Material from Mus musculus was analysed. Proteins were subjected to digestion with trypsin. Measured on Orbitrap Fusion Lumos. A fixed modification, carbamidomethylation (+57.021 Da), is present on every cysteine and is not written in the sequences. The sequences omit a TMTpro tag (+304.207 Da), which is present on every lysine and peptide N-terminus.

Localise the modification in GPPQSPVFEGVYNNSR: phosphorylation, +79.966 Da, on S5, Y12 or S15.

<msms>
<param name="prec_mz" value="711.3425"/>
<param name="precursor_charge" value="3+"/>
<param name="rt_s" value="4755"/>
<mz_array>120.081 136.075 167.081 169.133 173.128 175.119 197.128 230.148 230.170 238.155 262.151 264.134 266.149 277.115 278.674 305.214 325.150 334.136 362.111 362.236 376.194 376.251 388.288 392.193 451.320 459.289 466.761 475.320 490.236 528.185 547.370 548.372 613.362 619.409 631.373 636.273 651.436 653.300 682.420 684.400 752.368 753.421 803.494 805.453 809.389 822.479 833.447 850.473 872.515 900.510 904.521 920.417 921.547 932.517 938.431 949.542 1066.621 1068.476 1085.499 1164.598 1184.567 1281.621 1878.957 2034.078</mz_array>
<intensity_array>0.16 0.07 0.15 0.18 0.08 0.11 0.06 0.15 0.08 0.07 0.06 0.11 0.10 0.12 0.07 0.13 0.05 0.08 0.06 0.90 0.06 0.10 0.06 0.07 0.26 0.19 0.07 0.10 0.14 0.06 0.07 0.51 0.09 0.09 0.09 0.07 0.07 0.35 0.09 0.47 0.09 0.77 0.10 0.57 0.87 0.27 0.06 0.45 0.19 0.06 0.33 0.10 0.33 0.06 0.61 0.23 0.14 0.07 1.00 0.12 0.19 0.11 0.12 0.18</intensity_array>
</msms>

The modification is assigned to S5: GPPQS(+79.97)PVFEGVYNNSR. S5 fits y7 at 809.389, y8 at 938.431 and y9 at 1085.499; the alternative, Y12, fails to. The signal assigned to y7 at 809.389, y8 at 938.431 and y9 at 1085.499 is compatible with S5 and not with S15.

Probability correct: 99%
Peak annotations: y9 1085.499, b1 362.236, y7 809.389, b5-H3PO4 753.421, y8 938.431, b4 684.400, b6-H3PO4 850.473, y5 653.300, b7-H3PO4 949.542, y10 1184.567, b2 459.289, internal PV-CO 169.133, imm F 120.081, y4 490.236, intact tag 305.214, y11 1281.621, y1 175.119, y8-H2O 920.417, y6 752.368, imm Y 136.075, y9-NH3 1068.476, y5-NH3 636.273, y2 262.151, internal PV 197.128, y3 376.194